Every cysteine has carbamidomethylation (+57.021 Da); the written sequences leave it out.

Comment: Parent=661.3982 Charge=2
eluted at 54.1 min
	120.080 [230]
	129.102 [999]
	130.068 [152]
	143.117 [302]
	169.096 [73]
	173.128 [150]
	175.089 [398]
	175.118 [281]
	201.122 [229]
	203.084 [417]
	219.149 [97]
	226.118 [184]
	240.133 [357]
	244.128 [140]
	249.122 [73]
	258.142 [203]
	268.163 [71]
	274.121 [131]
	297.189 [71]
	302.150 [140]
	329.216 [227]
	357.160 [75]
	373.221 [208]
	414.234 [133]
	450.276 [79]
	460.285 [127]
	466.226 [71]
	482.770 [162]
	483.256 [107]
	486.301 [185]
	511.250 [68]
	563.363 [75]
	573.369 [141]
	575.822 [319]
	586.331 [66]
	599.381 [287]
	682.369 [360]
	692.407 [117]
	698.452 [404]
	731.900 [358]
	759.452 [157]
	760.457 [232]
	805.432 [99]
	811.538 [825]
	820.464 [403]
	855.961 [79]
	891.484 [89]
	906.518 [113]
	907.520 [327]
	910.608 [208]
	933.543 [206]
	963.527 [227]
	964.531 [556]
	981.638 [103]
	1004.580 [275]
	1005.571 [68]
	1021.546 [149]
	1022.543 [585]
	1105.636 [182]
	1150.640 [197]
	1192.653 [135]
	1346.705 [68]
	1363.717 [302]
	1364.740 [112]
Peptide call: GEGPAVLVLLPTR
P(correct): 0.99
Chemical formula: C60H104N16O17; Intensity explained: 19%; Backbone bonds with an ion: 8 of 12; Protein's organism: Caenorhabditis elegans; Precursor neutral mass: 1320.782 Da; Stretches of unproven order: G1-P4, P11-T12
Peaks accounted for: 175.118 (y(1)), 373.221 (y(3)), 483.256 (a(6)), 486.301 (y(4)), 511.250 (b(6)), 599.381 (y(5)), 698.452 (y(6)), 811.538 (y(7)), 910.608 (y(8)), 981.638 (y(9))

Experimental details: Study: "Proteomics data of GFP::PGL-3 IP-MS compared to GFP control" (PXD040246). The sample was sourced from Caenorhabditis elegans. The peptides come from proteins digested with trypsin. Peptides were fragmented with HCD and the spectra were recorded on Orbitrap Exploris 480.